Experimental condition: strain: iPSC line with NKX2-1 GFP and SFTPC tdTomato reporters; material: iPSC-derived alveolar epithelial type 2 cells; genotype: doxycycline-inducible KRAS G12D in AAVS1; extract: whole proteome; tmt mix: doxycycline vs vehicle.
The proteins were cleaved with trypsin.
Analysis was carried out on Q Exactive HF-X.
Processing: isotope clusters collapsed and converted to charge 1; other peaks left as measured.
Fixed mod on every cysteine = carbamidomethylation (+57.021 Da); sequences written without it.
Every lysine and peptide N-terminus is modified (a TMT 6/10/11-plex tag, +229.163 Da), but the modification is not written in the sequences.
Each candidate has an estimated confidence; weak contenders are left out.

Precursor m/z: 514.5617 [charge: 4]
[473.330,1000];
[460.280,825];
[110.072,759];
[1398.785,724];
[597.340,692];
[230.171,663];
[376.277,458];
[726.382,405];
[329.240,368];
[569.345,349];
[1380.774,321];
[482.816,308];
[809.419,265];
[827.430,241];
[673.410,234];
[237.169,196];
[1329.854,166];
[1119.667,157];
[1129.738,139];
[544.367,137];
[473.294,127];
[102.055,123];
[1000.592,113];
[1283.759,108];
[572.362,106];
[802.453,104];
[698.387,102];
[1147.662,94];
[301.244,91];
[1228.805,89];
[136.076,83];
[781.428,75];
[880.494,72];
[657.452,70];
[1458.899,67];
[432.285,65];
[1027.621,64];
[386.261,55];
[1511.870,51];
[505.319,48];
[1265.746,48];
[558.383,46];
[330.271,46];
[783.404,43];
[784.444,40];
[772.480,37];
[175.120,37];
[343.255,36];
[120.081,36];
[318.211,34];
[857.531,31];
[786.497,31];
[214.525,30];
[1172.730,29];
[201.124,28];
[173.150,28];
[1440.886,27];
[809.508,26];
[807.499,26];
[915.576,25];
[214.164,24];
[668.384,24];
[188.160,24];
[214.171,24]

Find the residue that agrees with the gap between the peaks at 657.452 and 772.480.
Taking the difference yields 115.028, in agreement with aspartate (D), residue mass 115.027.

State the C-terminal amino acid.
K, lysine.

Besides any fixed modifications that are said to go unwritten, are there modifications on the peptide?
No modification to report.

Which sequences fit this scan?
VMHETVKDLAPK (prob. 99%)

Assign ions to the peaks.
y2: 473.330
b2: 460.280
imm(H): 110.072
b8: 1398.785
b3: 597.340
intact tag: 230.171
y1: 376.277
b4: 726.382
b1: 329.240
a3: 569.345
b8-H2O: 1380.774
b5-H2O: 809.419
b5: 827.430
int. TVKD: 673.410
y2^2+: 237.169
y8: 1329.854
y6: 1129.738
y3: 544.367
int. KD: 473.294
imm(E): 102.055
b7: 1283.759
int. VKD: 572.362
a4: 698.387
a1: 301.244
y7: 1228.805
y4: 657.452
y9: 1458.899
a2: 432.285
b9: 1511.870
b7-H2O: 1265.746
int. TVK: 558.383
y5: 772.480
int. TV: 201.124
y9-H2O: 1440.886

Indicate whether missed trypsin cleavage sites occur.
1 missed: after K7.

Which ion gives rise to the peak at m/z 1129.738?
For m/z 1129.738, the assignment is y6: the last 6 residues (KDLAPK), charge 1+.

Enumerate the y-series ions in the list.
y1, y2, y3, y4, y5, y6, y7, y8 and y9.